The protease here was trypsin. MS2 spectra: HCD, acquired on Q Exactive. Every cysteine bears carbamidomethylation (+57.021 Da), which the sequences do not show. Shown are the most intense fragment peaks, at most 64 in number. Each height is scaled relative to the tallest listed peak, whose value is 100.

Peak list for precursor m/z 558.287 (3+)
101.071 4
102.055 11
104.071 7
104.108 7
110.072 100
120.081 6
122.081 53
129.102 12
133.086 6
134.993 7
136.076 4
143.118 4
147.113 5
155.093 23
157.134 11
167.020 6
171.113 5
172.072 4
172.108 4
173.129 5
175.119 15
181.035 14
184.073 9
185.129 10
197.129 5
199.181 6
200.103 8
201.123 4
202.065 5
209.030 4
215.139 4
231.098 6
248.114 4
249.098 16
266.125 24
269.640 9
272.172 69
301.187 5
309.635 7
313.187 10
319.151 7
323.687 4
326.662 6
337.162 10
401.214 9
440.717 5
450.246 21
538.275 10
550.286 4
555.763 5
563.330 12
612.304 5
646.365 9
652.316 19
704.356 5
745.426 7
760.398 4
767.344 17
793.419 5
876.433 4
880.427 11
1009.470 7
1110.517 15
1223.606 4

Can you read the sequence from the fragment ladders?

Precursor m/z 558.287 at 3+ works out to 1671.839 Da neutral mass.

The y ions, taken from the C-terminus, build up from water plus a proton (19.018):
y1 175.119: +156.101 = R
y2 272.172: +97.053 = P
y3 401.214: +129.042 = E
y4 538.275: +137.061 = H
y5 652.316: +114.041 = N
y6 767.344: +115.028 = D
y7 880.427: +113.083 = L/I
y8 1009.470: +129.043 = E
y9 1110.517: +101.047 = T
y10 1223.606: +113.089 = L/I
Delta (MH+ - last y): 449.24 = residues left unassigned

Take a proton (1.007) as the start and read the b series from the N-terminus:
b2 266.125: +265.118 = a mass that would fit H + Q
b3 337.162: +71.037 = A
b4 450.246: +113.084 = L/I
b5 563.330: +113.084 = L/I
b7 793.419: +230.089 = a mass that would fit E + T, or M + V

Reading, N- to C-terminus: [gap 265.118]ALLTELDNHEPR (unresolved stretches are given as masses). Read L as L or I.

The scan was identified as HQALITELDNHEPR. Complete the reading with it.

Gap 265.118 -> HQ (265.117)
Total: 1671.833 Da calculated, 1671.839 Da from the precursor.

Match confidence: high
Assignments: 110.07: imm H | 272.17: y2 | 266.13: b2 | 450.25: b4 | 652.32: y5 | 767.34: y6 | 249.10: b2-17 | 175.12: y1 | 1110.52: y9 | 563.33: b5 | 880.43: y7 | 102.06: imm E | 157.13: int. AL-28 | 538.28: y4 | 313.19: int. QAL | 185.13: int. AL | 337.16: b3 | 401.21: y3 | 646.37: b6-18 | 269.64: y4(2+) | 200.10: int. QA | 319.15: b3-18 | 1009.47: y8 | 231.10: int. TE | 326.66: y5(2+) | 793.42: b7 | 440.72: y7(2+) | 555.76: y9(2+) | 612.30: y10(2+) | 197.13: int. IT-18 | 215.14: int. IT | 1223.61: y10 | 323.69: b6-18(2+) | 172.11: int. QA-28 | 248.11: b2-18 | 101.07: imm Q